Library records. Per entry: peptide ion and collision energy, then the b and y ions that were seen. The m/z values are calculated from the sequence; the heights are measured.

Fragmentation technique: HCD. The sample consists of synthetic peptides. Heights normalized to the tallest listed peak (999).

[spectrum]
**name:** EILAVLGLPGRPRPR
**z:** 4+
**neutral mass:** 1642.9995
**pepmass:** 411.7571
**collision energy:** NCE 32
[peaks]
[175.119 10] "y1"
[243.134 60] "b2"
[272.172 30] "y2"
[279.172 50] "y7 3+"
[316.867 10] "y8 3+"
[335.874 60] "y9 3+"
[341.217 20] "y5 2+"
[373.568 320] "y10 3+"
[406.591 150] "y11 3+"
[418.254 310] "y7 2+"
[430.270 120] "y12 3+"
[467.965 30] "y13 3+"
[474.796 60] "y8 2+"
[503.307 999] "y9 2+"
[525.326 30] "y4"
[526.324 10] "b5"
[559.849 989] "y10 2+"
[560.348 619] "b11 2+"
[609.383 280] "y11 2+"
[644.902 210] "y12 2+"

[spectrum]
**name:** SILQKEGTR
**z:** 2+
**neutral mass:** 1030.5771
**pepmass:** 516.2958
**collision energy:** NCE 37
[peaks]
[175.119 410] "y1"
[201.123 629] "b2"
[276.167 20] "y2"
[295.666 40] "y5 2+"
[314.207 90] "b3"
[333.188 350] "y3"
[359.696 70] "y6 2+"
[462.231 420] "y4"
[472.780 50] "y8 2+"
[590.326 889] "y5"
[699.404 20] "b6"
[718.384 739] "y6"
[831.468 999] "y7"

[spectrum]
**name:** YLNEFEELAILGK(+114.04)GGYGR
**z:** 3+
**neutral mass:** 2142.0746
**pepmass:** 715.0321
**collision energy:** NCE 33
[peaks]
[175.119 60] "y1"
[232.140 60] "y2"
[277.155 230] "b2"
[376.196 70] "y6 2+"
[391.198 70] "b3"
[395.204 40] "y3"
[404.707 80] "y7 2+"
[452.225 80] "y4"
[461.249 140] "y8 2+"
[509.247 509] "y5"
[517.791 30] "y9 2+"
[520.240 70] "b4"
[553.309 20] "y10 2+"
[609.851 10] "y11 2+"
[667.309 20] "b5"
[738.894 20] "y13 2+"
[751.385 170] "y6"
[796.351 20] "b6"
[808.406 999] "y7"
[812.428 20] "y14 2+"
[876.949 20] "y15 2+"
[921.490 649] "y8"
[925.394 60] "b7"
[933.971 10] "y16 2+"
[1034.574 280] "y9"
[1038.478 30] "b8"
[1105.611 250] "y10"
[1109.515 40] "b9"
[1218.695 80] "y11"
[1347.738 60] "y12"
[1476.781 40] "y13"
[1623.849 10] "y14"

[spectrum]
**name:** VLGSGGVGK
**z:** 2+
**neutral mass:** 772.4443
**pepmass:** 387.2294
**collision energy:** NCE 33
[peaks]
[147.113 180] "y1"
[204.134 460] "y2"
[213.160 140] "b2"
[270.181 30] "b3"
[303.203 120] "y3"
[337.695 10] "y8 2+"
[360.224 90] "y4"
[417.246 150] "y5"
[471.256 30] "b6"
[504.278 140] "y6"
[561.299 999] "y7"
[627.346 30] "b8"
[674.383 320] "y8"

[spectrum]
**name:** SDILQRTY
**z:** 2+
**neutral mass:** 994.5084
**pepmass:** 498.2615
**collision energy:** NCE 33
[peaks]
[182.081 270] "y1"
[203.066 170] "b2"
[283.129 30] "y2"
[316.150 220] "b3"
[429.234 20] "b4"
[439.230 170] "y3"
[567.289 739] "y4"
[680.373 999] "y5"
[713.394 30] "b6"
[793.457 300] "y6"
[814.442 70] "b7"
[908.484 40] "y7"

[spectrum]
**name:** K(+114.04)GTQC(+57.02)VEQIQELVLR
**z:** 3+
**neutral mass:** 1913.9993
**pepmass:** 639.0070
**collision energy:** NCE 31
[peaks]
[175.119 120] "y1"
[250.681 10] "y4 2+"
[265.140 20] "b4 2+"
[288.203 150] "y2"
[300.167 20] "b2"
[345.155 70] "b5 2+"
[379.232 20] "y6 2+"
[387.271 180] "y3"
[394.690 60] "b6 2+"
[401.214 30] "b3"
[435.774 30] "y7 2+"
[459.211 120] "b7 2+"
[500.355 260] "y4"
[523.240 120] "b8 2+"
[529.273 110] "b4"
[579.782 40] "b9 2+"
[629.398 500] "y5"
[643.812 10] "b10 2+"
[689.304 290] "b5"
[708.333 30] "b11 2+"
[757.457 999] "y6"
[788.372 280] "b6"
[870.541 450] "y7"
[917.415 210] "b7"
[998.599 270] "y8"
[1045.473 270] "b8"
[1127.642 200] "y9"
[1158.557 70] "b9"

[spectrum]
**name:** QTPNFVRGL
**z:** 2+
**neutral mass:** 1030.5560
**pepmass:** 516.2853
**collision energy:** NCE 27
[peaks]
[189.123 20] "y2"
[230.114 210] "b2"
[345.224 110] "y3"
[401.732 899] "y7 2+"
[444.293 180] "y4"
[450.738 20] "b8 2+"
[452.256 40] "y8 2+"
[591.361 160] "y5"
[705.404 130] "y6"
[802.457 999] "y7"
[903.505 20] "y8"

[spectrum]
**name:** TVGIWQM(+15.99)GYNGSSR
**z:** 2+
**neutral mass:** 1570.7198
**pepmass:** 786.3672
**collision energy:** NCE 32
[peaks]
[175.119 160] "y1"
[201.123 440] "b2"
[258.145 999] "b3"
[262.151 70] "y2"
[349.183 60] "y3"
[371.229 160] "b4"
[406.204 160] "y4"
[508.217 50] "y9 2+"
[520.247 240] "y5"
[557.308 70] "b5"
[601.256 170] "y10 2+"
[683.311 140] "y6"
[685.367 30] "b6"
[686.309 30] "y12 2+"
[740.332 619] "y7"
[887.368 559] "y8"
[1015.426 500] "y9"
[1201.505 649] "y10"
[1314.590 50] "y11"
[1371.611 190] "y12"

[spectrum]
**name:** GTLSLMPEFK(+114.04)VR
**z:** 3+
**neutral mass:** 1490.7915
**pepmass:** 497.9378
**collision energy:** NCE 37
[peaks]
[159.076 110] "b2"
[175.119 130] "y1"
[272.160 10] "b3"
[274.187 110] "y2"
[332.200 20] "y4 2+"
[359.193 20] "b4"
[445.248 370] "y6 2+"
[510.768 30] "y7 2+"
[516.325 170] "y3"
[663.394 500] "y4"
[792.436 300] "y5"
[889.489 999] "y6"
[1020.530 100] "y7"
[1133.614 20] "y8"
[1220.646 10] "y9"

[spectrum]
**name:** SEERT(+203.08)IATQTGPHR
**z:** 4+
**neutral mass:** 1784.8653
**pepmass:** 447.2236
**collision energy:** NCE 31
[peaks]
[175.119 250] "y1"
[205.119 100] "y3 2+"
[217.082 180] "b2"
[233.630 100] "y4 2+"
[284.154 120] "y5 2+"
[312.178 70] "y2"
[348.183 50] "y6 2+"
[398.707 100] "y7 2+"
[409.231 360] "y3"
[434.225 70] "y8 2+"
[466.252 709] "y4"
[502.226 70] "b4"
[567.300 999] "y5"
[695.358 320] "y6"
[796.406 240] "y7"
[867.443 230] "y8"

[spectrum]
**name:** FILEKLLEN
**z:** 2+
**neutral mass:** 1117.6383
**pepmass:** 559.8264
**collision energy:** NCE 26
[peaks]
[133.061 150] "y1"
[261.160 360] "b2"
[262.103 30] "y2"
[374.244 30] "b3"
[429.750 40] "y7 2+"
[486.292 10] "y8 2+"
[488.271 20] "y4"
[503.286 10] "b4"
[616.366 90] "y5"
[631.381 10] "b5"
[744.465 40] "b6"
[745.409 200] "y6"
[857.549 60] "b7"
[858.493 999] "y7"
[971.577 30] "y8"
[986.592 70] "b8"

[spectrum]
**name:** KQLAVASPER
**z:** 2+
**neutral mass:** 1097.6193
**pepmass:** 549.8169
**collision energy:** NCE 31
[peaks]
[175.119 90] "y1"
[257.161 100] "b2"
[370.245 110] "b3"
[401.214 70] "y3"
[441.282 70] "b4"
[485.769 20] "y9 2+"
[488.246 130] "y4"
[540.350 80] "b5"
[559.283 420] "y5"
[611.388 20] "b6"
[658.352 340] "y6"
[698.420 20] "b7"
[729.389 569] "y7"
[842.473 999] "y8"
[924.515 20] "b9"
[970.532 480] "y9"

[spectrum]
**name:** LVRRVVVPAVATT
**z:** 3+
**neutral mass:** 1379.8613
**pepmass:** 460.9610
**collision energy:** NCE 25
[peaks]
[120.066 240] "y1"
[221.113 160] "y2"
[460.314 20] "b8 2+"
[495.832 150] "b9 2+"
[545.366 509] "b10 2+"
[580.885 999] "b11 2+"
[631.409 470] "b12 2+"

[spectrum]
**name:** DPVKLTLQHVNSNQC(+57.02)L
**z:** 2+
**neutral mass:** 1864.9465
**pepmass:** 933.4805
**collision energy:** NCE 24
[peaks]
[213.087 80] "b2"
[292.133 200] "y2"
[312.155 170] "b3"
[420.191 100] "y3"
[440.250 110] "b4"
[534.234 110] "y4"
[553.334 190] "b5"
[623.351 60] "b11 2+"
[654.382 130] "b6"
[723.889 70] "b13 2+"
[735.309 200] "y6"
[767.466 120] "b7"
[777.906 180] "y13 2+"
[787.918 490] "b14 2+"
[827.441 70] "y14 2+"
[834.377 90] "y7"
[867.933 609] "b15 2+"
[875.967 999] "y15 2+"
[895.525 210] "b8"
[971.436 300] "y8"
[1032.584 60] "b9"
[1099.495 110] "y9"
[1131.652 240] "b10"
[1212.579 110] "y10"
[1313.627 90] "y11"
[1426.711 90] "y12"